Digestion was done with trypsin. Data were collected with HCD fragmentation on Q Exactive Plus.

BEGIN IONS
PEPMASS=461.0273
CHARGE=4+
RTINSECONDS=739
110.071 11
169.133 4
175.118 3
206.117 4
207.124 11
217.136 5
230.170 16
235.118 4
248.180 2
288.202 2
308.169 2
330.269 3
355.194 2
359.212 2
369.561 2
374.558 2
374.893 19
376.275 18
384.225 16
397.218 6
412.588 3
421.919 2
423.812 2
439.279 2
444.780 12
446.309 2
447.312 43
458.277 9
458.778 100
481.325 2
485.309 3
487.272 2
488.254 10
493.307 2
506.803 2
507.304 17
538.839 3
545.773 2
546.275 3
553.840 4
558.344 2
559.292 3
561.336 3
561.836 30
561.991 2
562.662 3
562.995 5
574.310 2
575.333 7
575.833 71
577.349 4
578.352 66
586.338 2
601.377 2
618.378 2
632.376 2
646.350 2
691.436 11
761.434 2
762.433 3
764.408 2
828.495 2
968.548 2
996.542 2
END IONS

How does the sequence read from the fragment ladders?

The precursor at m/z 461.0273 with charge 4+ has a neutral mass of 1840.080 Da.

y series, read from the C-terminus, beginning at water plus a proton (19.018):
y1 376.275: +357.257 = K(+229.16)
y2 447.312: +71.037 = A
y3 578.352: +131.040 = M
y4 691.436: +113.084 = L/I
y5 828.495: +137.059 = H
What remains between the final y ion and the whole peptide (MH+)? 1012.59 = a stretch of undetermined residues

b ions in order from the N-terminus, measured from a proton (1.007):
b1 359.212: +358.205 = E with the terminal +229.16
b2 488.254: +129.042 = E
b3 559.292: +71.038 = A

Between the cleavages of b 559.292 and y 828.495, by the precursor mass: 454.31 = a gap that fits K(+229.16) + P (order open)

These singly charged ions give only part of the sequence: [TMT6plex]-EEA{454.31}HLMAK[TMT6plex]. Leu and Ile weigh the same, so both are written L.

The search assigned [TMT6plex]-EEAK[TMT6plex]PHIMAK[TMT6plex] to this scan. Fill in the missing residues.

454.31 Da is K[TMT6plex]P, whose residues add up to 454.311.
The peptide's calculated mass is 1840.085 Da.

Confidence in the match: secure, 99%
Peaks accounted for: {"immonium H": 110.071, "internal PH-CO": 207.124, "cleaved tag": 230.170, "internal PH": 235.118, "b1": 359.212, "y1": 376.275, "b6+++": 384.225, "b7+++": 421.919, "y2": 447.312, "b4++": 458.778, "b2": 488.254, "b5++": 507.304, "internal EAK[TMT6plex]": 558.344, "b3": 559.292, "b6++": 575.833, "y3": 578.352, "b7++": 632.376, "y4": 691.436, "y5": 828.495}